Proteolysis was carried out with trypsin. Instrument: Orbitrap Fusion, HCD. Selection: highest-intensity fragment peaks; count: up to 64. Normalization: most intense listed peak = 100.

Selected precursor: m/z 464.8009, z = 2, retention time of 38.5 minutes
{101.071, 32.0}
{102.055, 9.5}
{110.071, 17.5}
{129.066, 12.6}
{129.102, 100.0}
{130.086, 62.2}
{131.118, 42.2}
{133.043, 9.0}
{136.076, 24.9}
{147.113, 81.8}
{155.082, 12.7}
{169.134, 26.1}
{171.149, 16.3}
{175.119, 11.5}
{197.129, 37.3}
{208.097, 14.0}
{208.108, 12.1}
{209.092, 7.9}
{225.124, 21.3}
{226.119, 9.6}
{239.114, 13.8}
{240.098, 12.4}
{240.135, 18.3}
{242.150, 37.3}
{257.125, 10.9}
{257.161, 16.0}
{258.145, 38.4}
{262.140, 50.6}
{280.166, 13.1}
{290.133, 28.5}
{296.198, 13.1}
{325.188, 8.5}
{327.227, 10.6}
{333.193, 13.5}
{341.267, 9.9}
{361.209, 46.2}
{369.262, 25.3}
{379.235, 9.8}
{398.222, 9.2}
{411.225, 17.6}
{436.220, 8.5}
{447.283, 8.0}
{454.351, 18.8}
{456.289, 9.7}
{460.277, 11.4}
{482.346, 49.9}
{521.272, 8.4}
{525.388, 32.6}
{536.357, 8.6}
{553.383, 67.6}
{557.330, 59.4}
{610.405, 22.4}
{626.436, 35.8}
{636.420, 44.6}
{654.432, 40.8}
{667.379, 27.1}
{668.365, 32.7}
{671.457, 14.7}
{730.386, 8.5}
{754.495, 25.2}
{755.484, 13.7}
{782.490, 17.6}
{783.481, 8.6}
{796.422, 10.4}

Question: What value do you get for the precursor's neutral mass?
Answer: Result 927.587 Da; calc: (m/z − 1.00728) × 2.

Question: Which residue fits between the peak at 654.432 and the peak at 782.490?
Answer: They sit 128.058 apart, and that matches glutamine (Q) (residue mass 128.059).

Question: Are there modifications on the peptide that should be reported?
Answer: None.

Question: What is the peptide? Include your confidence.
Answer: RLVLATQK
Estimated confidence: 0.99

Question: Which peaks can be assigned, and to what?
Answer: 147.113 y1 | 369.262 b3 | 482.346 b4 | 553.383 b5 | 654.432 b6 | 782.490 b7 | 129.102 y1-H2O | 130.086 y1-NH3 | 257.161 y2-H2O | 258.145 y2-NH3 | 536.357 b5-NH3 | 636.420 b6-H2O | 341.267 a3 | 454.351 a4 | 525.388 a5 | 626.436 a6 | 754.495 a7 | 456.289 prec-NH3^2 | 101.071 Q immonium

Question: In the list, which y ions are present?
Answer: y1.

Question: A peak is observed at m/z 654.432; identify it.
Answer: Peak m/z 654.432 -> b6: the first 6 residues (RLVLAT), charge 1+.

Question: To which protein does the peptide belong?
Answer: tRNA (guanine-N(7)-)-methyltransferase (trmB, D5RF90), residues 500 to 507.